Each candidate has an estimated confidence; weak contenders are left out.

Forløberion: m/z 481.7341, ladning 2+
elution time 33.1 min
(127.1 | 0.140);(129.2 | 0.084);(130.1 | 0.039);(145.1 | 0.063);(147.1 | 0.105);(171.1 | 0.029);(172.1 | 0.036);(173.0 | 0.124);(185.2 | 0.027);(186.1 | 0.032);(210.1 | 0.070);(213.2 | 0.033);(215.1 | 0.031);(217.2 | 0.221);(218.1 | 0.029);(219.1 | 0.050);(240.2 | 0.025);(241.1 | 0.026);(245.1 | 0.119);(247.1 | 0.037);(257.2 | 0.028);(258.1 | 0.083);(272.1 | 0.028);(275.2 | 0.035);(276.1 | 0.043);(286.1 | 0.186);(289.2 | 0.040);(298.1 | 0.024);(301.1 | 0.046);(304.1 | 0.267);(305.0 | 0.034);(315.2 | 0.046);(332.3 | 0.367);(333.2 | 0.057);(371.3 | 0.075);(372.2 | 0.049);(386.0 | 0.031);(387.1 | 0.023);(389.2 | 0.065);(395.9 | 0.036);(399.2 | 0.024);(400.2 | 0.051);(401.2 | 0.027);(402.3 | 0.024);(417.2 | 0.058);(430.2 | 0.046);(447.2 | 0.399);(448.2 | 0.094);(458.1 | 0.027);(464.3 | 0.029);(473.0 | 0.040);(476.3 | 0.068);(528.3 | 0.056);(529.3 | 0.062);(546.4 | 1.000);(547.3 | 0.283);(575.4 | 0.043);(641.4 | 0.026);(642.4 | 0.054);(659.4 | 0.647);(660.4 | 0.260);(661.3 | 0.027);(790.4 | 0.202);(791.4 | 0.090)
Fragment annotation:
mz,ion
546.4,y4
659.4,y5
286.1,b2-H2O
276.1,a2
389.2,a3
304.1,b2 or y2
547.3,y4 M+1
660.4,y5 M+1
Possible peptides:
#1 (ac)-TC(cam)LELER (confidence 95%)
Molecular formula: C39H67N11O15S | Error: -0.2 ppm | Measured neutral mass: 961.454 Da | Residues whose order the peaks leave open: T1-C2, E4-R7

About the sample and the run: The material is from Homo sapiens. Sample details: strain: HEK293T; material: cells; treatment: biotin; extract: streptavidin pull-down of biotinylated proteins. Enzyme used for proteolysis: trypsin. Note that the data were acquired on Orbitrap Fusion with HCD fragmentation. Fragment m/z values are accurate only to about 0.5.